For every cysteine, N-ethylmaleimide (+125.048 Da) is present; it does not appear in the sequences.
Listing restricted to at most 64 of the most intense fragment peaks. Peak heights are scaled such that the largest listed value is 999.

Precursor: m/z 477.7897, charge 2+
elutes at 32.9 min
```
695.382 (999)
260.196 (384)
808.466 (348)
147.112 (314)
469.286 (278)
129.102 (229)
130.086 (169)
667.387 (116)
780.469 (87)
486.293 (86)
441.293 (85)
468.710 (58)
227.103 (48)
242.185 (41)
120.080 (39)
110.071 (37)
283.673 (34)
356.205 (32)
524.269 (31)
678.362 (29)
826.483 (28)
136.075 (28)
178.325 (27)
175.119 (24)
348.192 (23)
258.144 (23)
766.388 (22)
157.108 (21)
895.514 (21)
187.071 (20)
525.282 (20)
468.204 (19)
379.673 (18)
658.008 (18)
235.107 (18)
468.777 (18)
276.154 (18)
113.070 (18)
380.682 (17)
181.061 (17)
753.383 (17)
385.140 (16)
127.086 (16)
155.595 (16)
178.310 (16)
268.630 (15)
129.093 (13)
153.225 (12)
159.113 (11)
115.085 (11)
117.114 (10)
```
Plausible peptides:
1. RAQLPELK	almost certain
Modifications: none
Calculated mass: 953.5658 Da
Precursor error: -1.0 ppm
Share of listed intensity explained: 82%
Bond coverage: 5 of 7
Precursor neutral mass: 953.565 Da
Residues whose order the peaks leave open: R1-Q3
What each peak is: y1-H2O (129.102) | y1-NH3 (130.086) | y1 (147.112) | int. PE (227.103) | y2-H2O (242.185) | y2 (260.196) | b5++ (283.673) | b6++ (348.192) | b3 (356.205) | a4 (441.293) | b4 (469.286) | y4 (486.293) | a6 (667.387) | b6-NH3 (678.362) | b6 (695.382) | a7 (780.469) | b7 (808.466)

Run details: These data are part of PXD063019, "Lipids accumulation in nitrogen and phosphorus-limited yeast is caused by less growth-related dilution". The study's record names Yarrowia lipolytica and Rhodotorula toruloides. Conditions of this sample: strain: IFO0880; material: cells; method: label-free data-dependent acquisition, Orbitrap Fusion Lumos. The protease here was trypsin. The fragments were produced by HCD.